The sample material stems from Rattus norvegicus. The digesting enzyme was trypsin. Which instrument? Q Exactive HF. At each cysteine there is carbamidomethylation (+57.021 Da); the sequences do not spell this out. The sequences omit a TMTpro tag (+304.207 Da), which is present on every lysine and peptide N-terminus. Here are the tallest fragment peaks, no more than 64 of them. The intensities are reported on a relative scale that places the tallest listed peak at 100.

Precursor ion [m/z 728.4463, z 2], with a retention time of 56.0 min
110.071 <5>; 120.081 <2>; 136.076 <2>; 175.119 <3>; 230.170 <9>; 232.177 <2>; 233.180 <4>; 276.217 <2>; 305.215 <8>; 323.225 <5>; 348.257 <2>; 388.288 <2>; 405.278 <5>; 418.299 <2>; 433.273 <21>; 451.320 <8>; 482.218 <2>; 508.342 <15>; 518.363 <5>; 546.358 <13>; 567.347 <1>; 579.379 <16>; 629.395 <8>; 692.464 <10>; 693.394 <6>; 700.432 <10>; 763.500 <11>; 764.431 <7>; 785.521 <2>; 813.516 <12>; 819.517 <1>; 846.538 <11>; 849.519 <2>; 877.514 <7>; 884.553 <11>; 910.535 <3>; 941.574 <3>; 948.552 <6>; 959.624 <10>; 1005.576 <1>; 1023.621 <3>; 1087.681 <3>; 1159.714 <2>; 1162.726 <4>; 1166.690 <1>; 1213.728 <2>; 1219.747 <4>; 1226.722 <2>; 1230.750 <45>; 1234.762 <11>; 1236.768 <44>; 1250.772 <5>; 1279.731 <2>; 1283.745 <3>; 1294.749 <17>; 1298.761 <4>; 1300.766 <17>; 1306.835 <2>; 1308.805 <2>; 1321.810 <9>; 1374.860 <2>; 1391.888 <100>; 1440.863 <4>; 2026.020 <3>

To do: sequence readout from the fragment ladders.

Neutral mass 1454.878 Da (precursor m/z 728.4463, 2+).

Here is the y series, read from the C-terminus and starting from water plus a proton (19.018):
y1 451.320: +432.302 = K(+304.21)
y2 508.342: +57.022 = G
y3 579.379: +71.037 = A
y4 692.464: +113.085 = L/I
y5 763.500: +71.036 = A
y6 910.535: +147.035 = M(+15.99)
y7 1023.621: +113.086 = L/I
Taking the last y ion from MH+ leaves 432.26 = Q with the terminal +304.21

b series, N-terminal end first, starting from the mass of a proton (1.007):
b1 433.273: +432.266 = Q with the terminal +304.21
b2 546.358: +113.085 = L/I
b3 693.394: +147.036 = M(+15.99)
b4 764.431: +71.037 = A
b5 877.514: +113.083 = L/I
b6 948.552: +71.038 = A
b7 1005.576: +57.024 = G
Last b -> MH+ - H2O (whole peptide): 432.30 = K(+304.21)

Match: QLM(ox)ALAGK, calculated mass 1454.878 Da. The masses do not tell L from I, so that choice is not read from the ladders.

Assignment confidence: secure
Peaks accounted for:
305.215: intact tag
405.278: a1
433.273: b1
451.320: y1
508.342: y2
518.363: a2
546.358: b2
579.379: y3
629.395: b3-CH4SO
692.464: y4
693.394: b3
700.432: b4-CH4SO
763.500: y5
764.431: b4
813.516: b5-CH4SO
846.538: y6-CH4SO
849.519: a5
877.514: b5
884.553: b6-CH4SO
910.535: y6
941.574: b7-CH4SO
948.552: b6
959.624: y7-CH4SO
1005.576: b7
1023.621: y7